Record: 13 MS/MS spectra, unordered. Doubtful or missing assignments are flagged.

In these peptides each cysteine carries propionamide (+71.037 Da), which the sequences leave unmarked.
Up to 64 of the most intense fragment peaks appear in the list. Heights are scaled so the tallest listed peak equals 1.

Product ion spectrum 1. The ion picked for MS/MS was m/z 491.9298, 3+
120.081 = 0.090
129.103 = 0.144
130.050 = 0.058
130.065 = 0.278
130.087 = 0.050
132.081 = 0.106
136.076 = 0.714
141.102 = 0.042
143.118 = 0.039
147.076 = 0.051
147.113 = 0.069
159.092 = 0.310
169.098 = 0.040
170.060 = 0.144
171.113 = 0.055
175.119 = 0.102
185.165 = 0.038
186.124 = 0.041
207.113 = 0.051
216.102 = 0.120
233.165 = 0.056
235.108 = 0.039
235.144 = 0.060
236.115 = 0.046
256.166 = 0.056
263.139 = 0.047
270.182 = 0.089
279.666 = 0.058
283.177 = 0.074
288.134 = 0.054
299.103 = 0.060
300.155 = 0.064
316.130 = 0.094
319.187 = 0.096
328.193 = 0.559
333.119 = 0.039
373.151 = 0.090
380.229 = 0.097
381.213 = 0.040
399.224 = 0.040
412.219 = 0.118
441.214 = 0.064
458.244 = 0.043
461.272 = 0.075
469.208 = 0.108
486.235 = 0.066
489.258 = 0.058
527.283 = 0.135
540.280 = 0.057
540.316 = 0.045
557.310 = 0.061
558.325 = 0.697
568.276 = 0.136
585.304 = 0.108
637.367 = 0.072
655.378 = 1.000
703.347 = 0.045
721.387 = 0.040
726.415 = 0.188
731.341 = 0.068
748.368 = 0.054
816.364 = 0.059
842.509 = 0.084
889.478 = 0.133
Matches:
1. WEGLVYAPPGKEK - 99%
PTMs: none | Molecular formula: C70H104N16O19 | Monoisotopic mass: 1472.7664 Da
Ions assigned:
129.103: y1-18
130.087: y1-17
136.076: immonium Y
141.102: int. AP-28
143.118: int. GL-28
147.113: y1
159.092: immonium W
169.098: int. AP
171.113: int. GL
186.124: int. GK
207.113: int. YA-28
235.108: int. YA
235.144: int. VY-28
263.139: int. VY
270.182: int. GLV
279.666: y5^2
283.177: int. PGK
288.134: a2
300.155: int. EGL
316.130: b2
319.187: y6-18^2
328.193: y6^2
373.151: b3
380.229: int. PPGK
399.224: int. EGLV
412.219: int. PGKE
458.244: a4
461.272: y4
486.235: b4
540.316: y5-18
557.310: a5
558.325: y5
585.304: b5
637.367: y6-18
655.378: y6
726.415: y7
748.368: b6
889.478: y8

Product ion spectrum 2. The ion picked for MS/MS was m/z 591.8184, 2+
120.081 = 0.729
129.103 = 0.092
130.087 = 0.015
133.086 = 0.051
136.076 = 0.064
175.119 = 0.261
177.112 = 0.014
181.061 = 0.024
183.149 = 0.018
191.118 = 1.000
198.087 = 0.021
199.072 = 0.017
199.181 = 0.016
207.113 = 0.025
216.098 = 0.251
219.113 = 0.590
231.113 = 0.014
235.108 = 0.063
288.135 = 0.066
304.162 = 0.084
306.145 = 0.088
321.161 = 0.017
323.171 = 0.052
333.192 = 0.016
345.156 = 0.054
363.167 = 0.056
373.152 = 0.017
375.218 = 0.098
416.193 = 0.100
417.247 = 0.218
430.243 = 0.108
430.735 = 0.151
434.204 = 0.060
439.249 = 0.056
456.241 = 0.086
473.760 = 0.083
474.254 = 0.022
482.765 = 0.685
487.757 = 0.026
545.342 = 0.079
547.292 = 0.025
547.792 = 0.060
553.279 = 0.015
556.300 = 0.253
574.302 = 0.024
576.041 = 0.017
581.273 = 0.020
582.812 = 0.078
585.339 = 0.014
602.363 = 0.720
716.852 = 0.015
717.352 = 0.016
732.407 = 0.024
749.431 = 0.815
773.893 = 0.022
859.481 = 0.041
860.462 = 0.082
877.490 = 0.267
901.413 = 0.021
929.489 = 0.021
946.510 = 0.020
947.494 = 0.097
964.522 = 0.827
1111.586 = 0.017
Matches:
1. AFSQFGKLER - 99%
PTMs: none | Molecular formula: C54H83N15O15 | Monoisotopic mass: 1181.6193 Da
Ions assigned:
120.081: immonium F
175.119: y1
191.118: a2
198.087: int. SQ-18
207.113: int. FS-28
216.098: int. SQ
219.113: b2
235.108: int. FS
288.135: b3-18
304.162: y2
306.145: b3
333.192: int. FGK
345.156: int. FSQ-18
363.167: int. FSQ
375.218: y6^2
416.193: b4-18
417.247: y3
430.243: y7-18^2
430.735: y7-17^2
434.204: b4
439.249: y7^2
473.760: y8-18^2
474.254: y8-17^2
482.765: y8^2
545.342: y4
547.292: y9-18^2
547.792: y9-17^2
553.279: a5
556.300: y9^2
581.273: b5
582.812: prec-18^2
585.339: y5-17
602.363: y5
732.407: y6-17
749.431: y6
859.481: y7-18
860.462: y7-17
877.490: y7
946.510: y8-18
947.494: y8-17
964.522: y8
1111.586: y9

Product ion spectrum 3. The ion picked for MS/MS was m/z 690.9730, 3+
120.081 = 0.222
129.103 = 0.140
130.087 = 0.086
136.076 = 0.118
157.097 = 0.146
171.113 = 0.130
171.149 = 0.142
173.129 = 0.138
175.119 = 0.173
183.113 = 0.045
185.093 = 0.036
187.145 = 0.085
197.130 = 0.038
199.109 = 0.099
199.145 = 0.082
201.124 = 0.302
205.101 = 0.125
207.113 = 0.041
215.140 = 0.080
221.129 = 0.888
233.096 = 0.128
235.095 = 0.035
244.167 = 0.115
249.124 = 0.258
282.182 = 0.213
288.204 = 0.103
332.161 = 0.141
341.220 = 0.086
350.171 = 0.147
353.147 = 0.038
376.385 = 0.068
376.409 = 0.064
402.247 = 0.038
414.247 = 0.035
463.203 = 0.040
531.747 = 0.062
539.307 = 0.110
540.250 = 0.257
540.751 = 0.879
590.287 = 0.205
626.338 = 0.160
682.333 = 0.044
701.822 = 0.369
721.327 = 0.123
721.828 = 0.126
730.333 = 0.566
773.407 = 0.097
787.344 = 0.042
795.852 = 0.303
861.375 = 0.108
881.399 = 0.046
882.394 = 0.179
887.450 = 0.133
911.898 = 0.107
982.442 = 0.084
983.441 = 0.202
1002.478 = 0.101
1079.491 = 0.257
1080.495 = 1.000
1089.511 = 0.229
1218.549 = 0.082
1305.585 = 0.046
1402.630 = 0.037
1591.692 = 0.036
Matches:
1. TFTMMGPSESDNFSHNLR - 99%
PTMs: none | Molecular formula: C87H131N25O30S2 | Monoisotopic mass: 2069.8935 Da
Ions assigned:
120.081: immonium F
157.097: int. PS-28
175.119: y1
185.093: int. PS
205.101: int. TM-28
221.129: a2
233.096: int. TM
249.124: b2
288.204: y2
332.161: b3-18
350.171: b3
402.247: y3
463.203: b4-18
539.307: y4
626.338: y5
701.822: y12^2
721.327: y13-18^2
721.828: y13-18^2 iso1
730.333: y13^2
773.407: y6
787.344: y14-17^2
795.852: y14^2
861.375: y15^2
887.450: y7
911.898: y16^2
1002.478: y8
1089.511: y9
1218.549: y10
1305.585: y11
1402.630: y12

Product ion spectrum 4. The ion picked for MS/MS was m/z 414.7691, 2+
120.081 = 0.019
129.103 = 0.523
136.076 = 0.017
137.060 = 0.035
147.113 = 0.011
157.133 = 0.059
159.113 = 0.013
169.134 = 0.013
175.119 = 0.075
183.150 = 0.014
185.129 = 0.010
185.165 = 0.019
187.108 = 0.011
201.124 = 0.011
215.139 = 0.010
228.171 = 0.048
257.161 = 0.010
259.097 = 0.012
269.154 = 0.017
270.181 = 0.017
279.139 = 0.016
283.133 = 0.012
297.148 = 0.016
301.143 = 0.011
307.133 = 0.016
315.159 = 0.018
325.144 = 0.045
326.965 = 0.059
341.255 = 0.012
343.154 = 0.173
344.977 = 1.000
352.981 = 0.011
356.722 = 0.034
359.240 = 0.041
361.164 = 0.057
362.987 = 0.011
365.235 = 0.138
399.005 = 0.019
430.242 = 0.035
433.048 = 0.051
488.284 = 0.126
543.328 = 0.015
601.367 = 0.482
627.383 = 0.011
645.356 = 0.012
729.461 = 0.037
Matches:
1. KVIEAIR - 75%
Ions assigned:
175.119: y1
228.171: b2
341.255: b3
359.240: y3
488.284: y4
601.367: y5

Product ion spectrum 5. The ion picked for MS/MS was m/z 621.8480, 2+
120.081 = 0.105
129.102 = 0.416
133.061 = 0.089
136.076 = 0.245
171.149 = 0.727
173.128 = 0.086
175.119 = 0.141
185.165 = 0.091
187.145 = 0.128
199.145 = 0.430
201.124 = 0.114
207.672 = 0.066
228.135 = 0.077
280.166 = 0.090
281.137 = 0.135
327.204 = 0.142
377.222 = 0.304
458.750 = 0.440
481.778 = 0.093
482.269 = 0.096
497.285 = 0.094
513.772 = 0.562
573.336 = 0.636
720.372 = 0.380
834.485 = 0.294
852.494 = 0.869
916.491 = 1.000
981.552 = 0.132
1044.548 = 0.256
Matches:
1. VVQPVM[+15.9949]PTSLR - 99%
PTMs: oxidation on M6 | Molecular formula: C54H95N15O16S | Monoisotopic mass: 1241.6802 Da
Ions assigned:
171.149: a2
173.128: int. SL-28
175.119: y1
199.145: b2
201.124: int. SL
228.135: int. VQ
327.204: b3
458.750: y8^2
513.772: y9-18^2
573.336: y5
720.372: y6
852.494: y8-64
916.491: y8
1044.548: y9

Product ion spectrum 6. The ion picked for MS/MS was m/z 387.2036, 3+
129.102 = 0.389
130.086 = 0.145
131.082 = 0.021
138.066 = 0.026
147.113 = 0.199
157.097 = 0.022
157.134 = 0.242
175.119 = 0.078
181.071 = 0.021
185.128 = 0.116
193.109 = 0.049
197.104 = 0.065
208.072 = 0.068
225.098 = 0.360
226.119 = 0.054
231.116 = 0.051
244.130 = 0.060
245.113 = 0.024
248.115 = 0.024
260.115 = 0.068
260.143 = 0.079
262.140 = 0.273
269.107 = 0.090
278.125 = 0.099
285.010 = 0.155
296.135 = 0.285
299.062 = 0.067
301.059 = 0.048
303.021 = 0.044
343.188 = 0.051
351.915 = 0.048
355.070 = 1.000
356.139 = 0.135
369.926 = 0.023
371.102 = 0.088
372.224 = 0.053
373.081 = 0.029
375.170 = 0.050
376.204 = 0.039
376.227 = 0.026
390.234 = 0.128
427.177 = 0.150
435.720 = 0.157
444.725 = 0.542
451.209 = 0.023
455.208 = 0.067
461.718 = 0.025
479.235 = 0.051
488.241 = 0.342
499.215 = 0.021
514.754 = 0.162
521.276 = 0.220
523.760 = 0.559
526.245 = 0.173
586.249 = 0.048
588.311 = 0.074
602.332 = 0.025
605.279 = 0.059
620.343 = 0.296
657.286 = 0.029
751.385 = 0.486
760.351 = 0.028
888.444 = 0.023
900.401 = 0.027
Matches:
1. LASHMVMKDK - 99%
PTMs: none | Molecular formula: C49H86N14O14S2 | Monoisotopic mass: 1158.5889 Da
Ions assigned:
129.102: y1-18
130.086: y1-17
147.113: y1
157.134: a2
185.128: b2
197.104: int. SH-28
225.098: int. SH
231.116: int. MV
244.130: y2-18
245.113: y2-17
260.143: int. MK
262.140: y2
269.107: int. HM
278.125: int. ASH-18
296.135: int. ASH
356.139: int. SHM
372.224: y3-18
375.170: int. MKD
390.234: y3
427.177: int. ASHM
435.720: y7-18^2
444.725: y7^2
455.208: int. SHMV
479.235: y8-18^2
488.241: y8^2
499.215: int. HMVM
514.754: y9-18^2
521.276: y4
523.760: y9^2
602.332: y5-18
620.343: y5
751.385: y6
888.444: y7

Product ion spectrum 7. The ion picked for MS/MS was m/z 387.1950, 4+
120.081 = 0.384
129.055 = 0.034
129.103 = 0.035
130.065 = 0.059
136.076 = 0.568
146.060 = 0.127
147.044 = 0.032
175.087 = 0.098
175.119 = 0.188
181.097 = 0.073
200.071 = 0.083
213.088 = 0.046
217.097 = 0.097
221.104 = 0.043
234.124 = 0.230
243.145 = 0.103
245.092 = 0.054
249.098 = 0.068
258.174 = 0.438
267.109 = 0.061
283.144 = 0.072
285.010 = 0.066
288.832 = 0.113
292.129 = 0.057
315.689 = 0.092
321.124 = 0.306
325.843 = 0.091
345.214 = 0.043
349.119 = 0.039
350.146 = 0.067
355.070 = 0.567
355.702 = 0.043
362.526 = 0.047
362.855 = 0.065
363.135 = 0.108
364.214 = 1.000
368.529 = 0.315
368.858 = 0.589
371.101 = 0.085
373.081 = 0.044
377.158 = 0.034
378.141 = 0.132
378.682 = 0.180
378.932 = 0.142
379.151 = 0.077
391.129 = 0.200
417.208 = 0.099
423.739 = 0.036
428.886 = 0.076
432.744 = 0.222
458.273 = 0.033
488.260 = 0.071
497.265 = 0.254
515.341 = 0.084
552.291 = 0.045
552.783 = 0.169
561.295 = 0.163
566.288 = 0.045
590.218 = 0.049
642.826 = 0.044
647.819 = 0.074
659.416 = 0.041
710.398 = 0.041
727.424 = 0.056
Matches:
1. NFYQEHPDLARR - 99%
PTMs: none | Molecular formula: C68H100N22O20 | Monoisotopic mass: 1544.7484 Da
Ions assigned:
120.081: immonium F
136.076: immonium Y
175.119: y1
213.088: int. PD
234.124: a2
243.145: y6^3
245.092: b2-17
249.098: int. EH-18
258.174: y4^2
267.109: int. EH
288.832: y7^3
292.129: int. YQ
315.689: y5^2
350.146: int. HPD
355.702: y6-17^2
364.214: y6^2
423.739: y7-18^2
428.886: y10^3
432.744: y7^2
488.260: y8-18^2
497.265: y8^2
515.341: y4
552.291: y9-18^2
552.783: y9-17^2
561.295: y9^2
642.826: y10^2
710.398: y6-17
727.424: y6

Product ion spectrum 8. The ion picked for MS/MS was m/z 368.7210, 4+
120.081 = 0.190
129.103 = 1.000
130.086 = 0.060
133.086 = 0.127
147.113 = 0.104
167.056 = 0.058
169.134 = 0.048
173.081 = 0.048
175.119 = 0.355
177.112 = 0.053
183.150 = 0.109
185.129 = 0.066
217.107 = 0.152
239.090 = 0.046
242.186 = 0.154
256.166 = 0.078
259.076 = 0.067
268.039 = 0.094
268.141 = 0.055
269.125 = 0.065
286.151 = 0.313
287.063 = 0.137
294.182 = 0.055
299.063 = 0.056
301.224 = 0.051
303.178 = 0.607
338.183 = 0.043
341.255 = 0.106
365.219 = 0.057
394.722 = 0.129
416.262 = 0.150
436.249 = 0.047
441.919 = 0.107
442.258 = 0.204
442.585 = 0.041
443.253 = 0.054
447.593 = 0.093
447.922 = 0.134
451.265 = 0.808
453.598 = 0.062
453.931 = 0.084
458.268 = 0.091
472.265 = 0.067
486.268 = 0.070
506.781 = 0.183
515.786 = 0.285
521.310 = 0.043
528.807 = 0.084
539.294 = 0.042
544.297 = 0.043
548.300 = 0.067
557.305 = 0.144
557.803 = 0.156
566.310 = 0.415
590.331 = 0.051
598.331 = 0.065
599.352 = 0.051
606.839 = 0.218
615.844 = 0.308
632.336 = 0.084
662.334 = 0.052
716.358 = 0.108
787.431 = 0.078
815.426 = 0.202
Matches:
1. LKVTELRSELQR - 99%
PTMs: none | Molecular formula: C63H114N20O20 | Monoisotopic mass: 1470.8518 Da
Ions assigned:
175.119: y1
242.186: b2
286.151: y2-17
303.178: y2
341.255: b3
394.722: y6^2
416.262: y3
442.258: y7-18^2
443.253: int. VTEL
451.265: y7^2
453.598: y11^3
453.931: y11^3 iso1
486.268: int. ELRS
506.781: y8-18^2
515.786: y8^2
528.807: b9^2
557.305: y9-18^2
557.803: y9-18^2 iso1
566.310: y9^2
606.839: y10-18^2
615.844: y10^2
632.336: y5

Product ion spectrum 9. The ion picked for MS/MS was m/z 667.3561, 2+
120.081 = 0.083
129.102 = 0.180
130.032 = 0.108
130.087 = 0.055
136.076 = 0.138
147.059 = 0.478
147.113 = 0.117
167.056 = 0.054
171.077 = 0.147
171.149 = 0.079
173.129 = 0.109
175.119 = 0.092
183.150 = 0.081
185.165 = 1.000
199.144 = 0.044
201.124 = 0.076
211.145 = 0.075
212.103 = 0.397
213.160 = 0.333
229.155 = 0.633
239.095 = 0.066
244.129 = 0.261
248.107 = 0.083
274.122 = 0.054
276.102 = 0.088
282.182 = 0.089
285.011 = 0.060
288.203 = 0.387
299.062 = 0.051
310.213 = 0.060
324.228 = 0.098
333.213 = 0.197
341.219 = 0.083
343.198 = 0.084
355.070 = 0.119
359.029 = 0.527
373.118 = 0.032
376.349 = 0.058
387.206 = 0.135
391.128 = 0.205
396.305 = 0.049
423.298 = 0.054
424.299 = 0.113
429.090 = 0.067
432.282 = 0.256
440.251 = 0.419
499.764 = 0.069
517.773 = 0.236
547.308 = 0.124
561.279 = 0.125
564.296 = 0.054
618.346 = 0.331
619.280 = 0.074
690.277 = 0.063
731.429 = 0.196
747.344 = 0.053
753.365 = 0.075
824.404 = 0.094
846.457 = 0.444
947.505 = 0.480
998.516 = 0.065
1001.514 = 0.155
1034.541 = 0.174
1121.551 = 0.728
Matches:
1. LVCTDIADVSVK - 99%
PTMs: only the fixed ones | Molecular formula: C57H100N14O20S | Monoisotopic mass: 1332.6959 Da
Ions assigned:
129.102: y1-18
130.087: y1-17
147.113: y1
185.165: a2
213.160: b2
229.155: y2-17
248.107: int. CT-28
274.122: int. VC
276.102: int. CT
333.213: y3
373.118: int. CTD-18
387.206: b3
391.128: int. CTD
432.282: y4
547.308: y5
561.279: y10^2
618.346: y6
731.429: y7
846.457: y8
947.505: y9
1121.551: y10

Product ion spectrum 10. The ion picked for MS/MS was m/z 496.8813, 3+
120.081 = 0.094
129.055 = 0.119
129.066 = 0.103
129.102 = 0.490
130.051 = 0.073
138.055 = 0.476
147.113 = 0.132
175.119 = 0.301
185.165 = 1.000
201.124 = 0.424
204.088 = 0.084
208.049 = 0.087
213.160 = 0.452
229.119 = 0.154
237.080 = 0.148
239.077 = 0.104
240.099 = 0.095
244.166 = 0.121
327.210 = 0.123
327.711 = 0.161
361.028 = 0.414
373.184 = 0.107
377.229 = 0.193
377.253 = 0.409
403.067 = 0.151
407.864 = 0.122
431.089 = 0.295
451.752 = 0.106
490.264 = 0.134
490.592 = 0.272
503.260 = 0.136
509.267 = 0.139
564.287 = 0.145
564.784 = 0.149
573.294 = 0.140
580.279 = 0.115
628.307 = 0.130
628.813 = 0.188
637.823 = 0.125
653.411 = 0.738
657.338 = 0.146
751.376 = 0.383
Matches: no reliable match

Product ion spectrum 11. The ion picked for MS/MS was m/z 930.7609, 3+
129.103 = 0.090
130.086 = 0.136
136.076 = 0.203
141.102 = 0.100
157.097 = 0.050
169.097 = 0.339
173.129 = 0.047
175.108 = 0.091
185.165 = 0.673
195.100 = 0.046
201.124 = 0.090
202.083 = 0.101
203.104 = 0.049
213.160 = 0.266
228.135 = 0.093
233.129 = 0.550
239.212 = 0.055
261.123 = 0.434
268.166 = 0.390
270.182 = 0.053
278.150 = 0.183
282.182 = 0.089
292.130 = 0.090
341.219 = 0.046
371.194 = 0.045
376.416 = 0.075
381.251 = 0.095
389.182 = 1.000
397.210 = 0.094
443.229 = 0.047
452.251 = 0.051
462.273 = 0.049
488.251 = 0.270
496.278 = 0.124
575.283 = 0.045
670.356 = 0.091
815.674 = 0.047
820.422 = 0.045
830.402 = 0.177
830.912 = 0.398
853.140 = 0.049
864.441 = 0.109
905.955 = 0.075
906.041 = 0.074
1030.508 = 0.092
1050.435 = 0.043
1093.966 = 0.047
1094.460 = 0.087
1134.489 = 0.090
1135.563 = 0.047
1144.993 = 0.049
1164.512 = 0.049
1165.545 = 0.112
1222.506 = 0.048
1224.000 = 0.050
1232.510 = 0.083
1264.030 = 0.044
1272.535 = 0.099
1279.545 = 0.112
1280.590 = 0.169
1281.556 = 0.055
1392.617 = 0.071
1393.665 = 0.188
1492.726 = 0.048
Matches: unknown

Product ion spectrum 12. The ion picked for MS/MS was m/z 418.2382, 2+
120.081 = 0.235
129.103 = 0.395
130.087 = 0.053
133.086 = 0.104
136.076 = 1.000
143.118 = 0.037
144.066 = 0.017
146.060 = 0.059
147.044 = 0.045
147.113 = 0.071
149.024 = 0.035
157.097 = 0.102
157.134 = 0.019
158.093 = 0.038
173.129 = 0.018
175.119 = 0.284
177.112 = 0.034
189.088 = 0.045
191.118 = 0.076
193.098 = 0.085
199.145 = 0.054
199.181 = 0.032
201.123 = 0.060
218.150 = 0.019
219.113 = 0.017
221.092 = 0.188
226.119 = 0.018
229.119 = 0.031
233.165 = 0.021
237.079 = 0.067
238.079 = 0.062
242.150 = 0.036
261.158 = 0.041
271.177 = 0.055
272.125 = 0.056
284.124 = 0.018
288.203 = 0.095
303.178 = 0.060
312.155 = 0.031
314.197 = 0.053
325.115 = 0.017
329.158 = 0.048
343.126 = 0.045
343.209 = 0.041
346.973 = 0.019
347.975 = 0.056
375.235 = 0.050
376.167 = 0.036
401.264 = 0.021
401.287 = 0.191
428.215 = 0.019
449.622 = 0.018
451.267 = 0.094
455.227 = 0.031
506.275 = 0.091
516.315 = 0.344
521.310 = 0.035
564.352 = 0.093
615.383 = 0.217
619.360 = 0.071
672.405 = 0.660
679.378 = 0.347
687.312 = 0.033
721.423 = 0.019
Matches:
1. YGVDLIR - 98%
PTMs: none | Molecular formula: C38H62N10O11 | Monoisotopic mass: 834.4600 Da
Ions assigned:
129.103: int. GV-28
136.076: immonium Y
157.097: int. GV
158.093: y1-17
175.119: y1
193.098: a2
201.123: int. DL-28
221.092: b2
229.119: int. DL
271.177: y2-17
272.125: int. GVD
288.203: y2
401.287: y3
516.315: y4
615.383: y5
672.405: y6

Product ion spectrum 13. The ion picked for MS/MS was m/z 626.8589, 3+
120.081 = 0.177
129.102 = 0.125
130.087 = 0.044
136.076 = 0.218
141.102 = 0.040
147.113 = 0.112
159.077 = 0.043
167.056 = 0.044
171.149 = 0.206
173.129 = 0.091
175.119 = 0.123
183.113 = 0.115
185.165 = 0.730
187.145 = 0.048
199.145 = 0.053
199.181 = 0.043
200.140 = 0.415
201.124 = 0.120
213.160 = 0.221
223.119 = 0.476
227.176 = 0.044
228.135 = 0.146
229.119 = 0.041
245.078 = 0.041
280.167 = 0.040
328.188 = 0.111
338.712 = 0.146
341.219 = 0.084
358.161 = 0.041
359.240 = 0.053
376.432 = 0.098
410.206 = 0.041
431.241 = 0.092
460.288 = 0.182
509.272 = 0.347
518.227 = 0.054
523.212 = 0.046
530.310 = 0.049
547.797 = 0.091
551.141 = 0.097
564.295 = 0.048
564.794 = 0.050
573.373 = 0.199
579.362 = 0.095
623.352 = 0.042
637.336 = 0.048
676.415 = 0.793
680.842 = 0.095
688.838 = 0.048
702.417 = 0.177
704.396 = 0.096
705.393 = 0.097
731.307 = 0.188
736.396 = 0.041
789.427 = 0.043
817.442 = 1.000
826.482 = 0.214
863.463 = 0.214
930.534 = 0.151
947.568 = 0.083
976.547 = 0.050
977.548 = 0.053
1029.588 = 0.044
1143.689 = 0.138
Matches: no reliable match

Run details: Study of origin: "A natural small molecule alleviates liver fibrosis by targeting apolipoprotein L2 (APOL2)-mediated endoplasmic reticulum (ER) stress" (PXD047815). The sample comes from Homo sapiens. The enzyme used for digestion was trypsin. Which instrument and fragmentation? Q Exactive and HCD.